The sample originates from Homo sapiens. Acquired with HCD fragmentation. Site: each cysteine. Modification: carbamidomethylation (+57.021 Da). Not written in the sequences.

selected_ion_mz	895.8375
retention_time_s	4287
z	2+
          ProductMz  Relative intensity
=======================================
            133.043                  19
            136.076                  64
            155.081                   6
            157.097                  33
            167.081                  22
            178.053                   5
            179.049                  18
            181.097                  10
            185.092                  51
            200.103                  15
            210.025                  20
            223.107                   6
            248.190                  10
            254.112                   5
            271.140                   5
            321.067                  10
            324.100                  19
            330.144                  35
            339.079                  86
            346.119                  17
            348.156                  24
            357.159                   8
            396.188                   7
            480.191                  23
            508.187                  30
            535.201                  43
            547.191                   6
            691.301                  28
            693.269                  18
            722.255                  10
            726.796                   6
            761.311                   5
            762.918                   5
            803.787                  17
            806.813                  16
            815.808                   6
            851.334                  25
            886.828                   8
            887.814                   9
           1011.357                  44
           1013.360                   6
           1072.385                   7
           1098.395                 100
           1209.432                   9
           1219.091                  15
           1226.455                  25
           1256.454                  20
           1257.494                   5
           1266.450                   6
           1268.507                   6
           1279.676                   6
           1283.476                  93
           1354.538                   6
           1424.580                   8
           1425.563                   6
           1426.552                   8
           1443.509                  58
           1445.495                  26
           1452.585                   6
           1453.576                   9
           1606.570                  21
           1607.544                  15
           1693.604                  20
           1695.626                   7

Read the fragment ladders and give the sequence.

Charge 2+ and m/z 895.8375 put the neutral mass of the precursor at 1789.660 Da.

y-ion series, C-terminus onward, starting at 19.018 (water plus a proton):
y1 179.049: +160.031 = C(+57.02)
y2 339.079: +160.030 = C(+57.02)
y4 535.201: +196.122 = a gap consistent with P + V
y5 691.301: +156.100 = R
y6 851.334: +160.033 = C(+57.02)
y7 1011.357: +160.023 = C(+57.02)
y8 1098.395: +87.038 = S
y9 1226.455: +128.060 = Q
y10 1283.476: +57.021 = G
y11 1443.509: +160.033 = C(+57.02)
y12 1606.570: +163.061 = Y
y13 1693.604: +87.034 = S
Mass difference, last y ion to MH+: 97.06 = P

From the N-terminus, the b series, with one proton (1.007) as its origin:
b2 185.092: +184.085 = a gap consistent with P + S
b3 348.156: +163.064 = Y
b4 508.187: +160.031 = C(+57.02)
b6 693.269: +185.082 = a gap consistent with A + N, or G + Q
b 1256.454: +563.185 = an unresolved gap
b 1452.585: +196.131 = a gap consistent with P + V
Mass difference, last b ion to MH+ minus H2O: 320.07 = tentatively C(+57.02) + C(+57.02)

So far the sequence reads PSYCGQSCCR{196.131}CC, with masses in place of the unread parts.

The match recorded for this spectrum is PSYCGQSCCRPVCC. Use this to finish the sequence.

196.131 = PV (calculated 196.121)
Peptide mass: 1789.646 Da (calculated).

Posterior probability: 0.99
Interpreted peaks: y8 = 1098.395; y10 = 1283.476; y2 = 339.079; imm Y = 136.076; y11 = 1443.509; b2 = 185.092; y7 = 1011.357; y4 = 535.201; b3-H2O = 330.144; a2 = 157.097; b4 = 508.187; y5 = 691.301; y9 = 1226.455; y6 = 851.334; b3 = 348.156; a4 = 480.191; b2-H2O = 167.081; y12 = 1606.570; y13 = 1693.604; b10 = 1256.454; int. YC = 324.100; imm C(cam) = 133.043; b6 = 693.269; y1 = 179.049; y12++ = 803.787; int. CGQ = 346.119; b13++ = 806.813; y11++ = 722.255; y2-H2O = 321.067; y9-NH3 = 1209.432; b12 isotope = 1453.576; p-H2O++ = 886.828; int. PVC = 357.159; a12 = 1424.580; b12++ = 726.796; b12 = 1452.585; y10-NH3 = 1266.450